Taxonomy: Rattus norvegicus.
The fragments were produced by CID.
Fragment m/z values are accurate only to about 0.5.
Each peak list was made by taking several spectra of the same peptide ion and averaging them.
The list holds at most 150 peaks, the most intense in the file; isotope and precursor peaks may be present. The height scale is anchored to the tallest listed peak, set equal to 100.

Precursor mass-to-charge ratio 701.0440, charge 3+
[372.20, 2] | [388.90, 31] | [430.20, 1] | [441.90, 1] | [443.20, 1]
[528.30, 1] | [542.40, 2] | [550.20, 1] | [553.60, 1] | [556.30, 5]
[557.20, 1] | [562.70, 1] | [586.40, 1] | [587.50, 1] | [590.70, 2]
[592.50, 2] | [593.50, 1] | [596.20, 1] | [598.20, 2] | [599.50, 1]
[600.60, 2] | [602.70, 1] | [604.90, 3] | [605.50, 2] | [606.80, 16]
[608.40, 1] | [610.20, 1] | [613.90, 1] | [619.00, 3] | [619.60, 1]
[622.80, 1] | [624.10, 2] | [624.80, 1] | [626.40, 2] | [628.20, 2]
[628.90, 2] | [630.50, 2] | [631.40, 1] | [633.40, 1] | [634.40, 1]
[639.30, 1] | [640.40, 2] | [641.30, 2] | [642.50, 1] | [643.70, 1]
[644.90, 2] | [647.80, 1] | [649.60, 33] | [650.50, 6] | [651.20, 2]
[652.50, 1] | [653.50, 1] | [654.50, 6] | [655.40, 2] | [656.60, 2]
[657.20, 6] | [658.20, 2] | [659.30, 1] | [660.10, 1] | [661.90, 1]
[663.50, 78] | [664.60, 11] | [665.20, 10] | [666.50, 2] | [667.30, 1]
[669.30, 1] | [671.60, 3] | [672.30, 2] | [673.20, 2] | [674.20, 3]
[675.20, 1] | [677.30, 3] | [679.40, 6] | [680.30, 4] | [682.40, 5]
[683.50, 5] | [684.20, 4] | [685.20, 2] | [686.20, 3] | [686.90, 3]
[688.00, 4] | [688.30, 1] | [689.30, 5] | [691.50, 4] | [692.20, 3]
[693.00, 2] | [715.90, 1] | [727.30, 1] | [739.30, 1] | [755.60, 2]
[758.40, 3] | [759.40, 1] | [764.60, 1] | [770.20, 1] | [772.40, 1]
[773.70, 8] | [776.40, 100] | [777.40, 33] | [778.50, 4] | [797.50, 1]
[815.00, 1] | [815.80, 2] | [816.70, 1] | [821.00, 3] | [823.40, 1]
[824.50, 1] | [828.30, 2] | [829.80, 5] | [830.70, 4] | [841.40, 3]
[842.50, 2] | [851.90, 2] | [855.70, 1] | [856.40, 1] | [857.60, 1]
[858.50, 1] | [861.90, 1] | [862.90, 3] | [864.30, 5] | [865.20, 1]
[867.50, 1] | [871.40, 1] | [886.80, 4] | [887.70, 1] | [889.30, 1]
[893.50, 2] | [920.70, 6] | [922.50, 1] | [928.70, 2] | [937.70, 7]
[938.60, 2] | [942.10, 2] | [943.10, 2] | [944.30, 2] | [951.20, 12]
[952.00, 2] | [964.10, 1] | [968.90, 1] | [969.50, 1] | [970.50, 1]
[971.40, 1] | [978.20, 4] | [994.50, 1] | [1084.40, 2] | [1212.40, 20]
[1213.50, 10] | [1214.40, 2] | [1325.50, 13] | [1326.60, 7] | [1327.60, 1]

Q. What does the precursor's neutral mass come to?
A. 2100.110 Da, found by subtracting 1.00728 from the m/z and multiplying the difference by 3.

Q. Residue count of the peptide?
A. The peptide has 19 residues.

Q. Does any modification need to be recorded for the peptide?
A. No modification to report.

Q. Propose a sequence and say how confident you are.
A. AEELLDGIQDKIPSFQGLK
Estimated probability: 0.99

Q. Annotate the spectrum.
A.
mz,ion
679.40,y6
776.40,y7
388.90,y7^2
951.20,y17^2
556.30,b5
841.40,b8
1212.40,b11
606.80,b11^2
1325.50,b12
663.50,b12^2
758.40,y7-H2O
557.20,b5+i
759.40,y7-H2O+i
777.40,y7+i
842.50,b8+i
1213.50,b11+i
1326.60,b12+i

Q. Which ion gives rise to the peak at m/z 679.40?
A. At m/z 679.40: y6, corresponding to the last 6 residues (SFQGLK), charge 1+.

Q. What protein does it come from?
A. N-acetylneuraminate lyase (Npl, Q66H59), residues 155 to 173.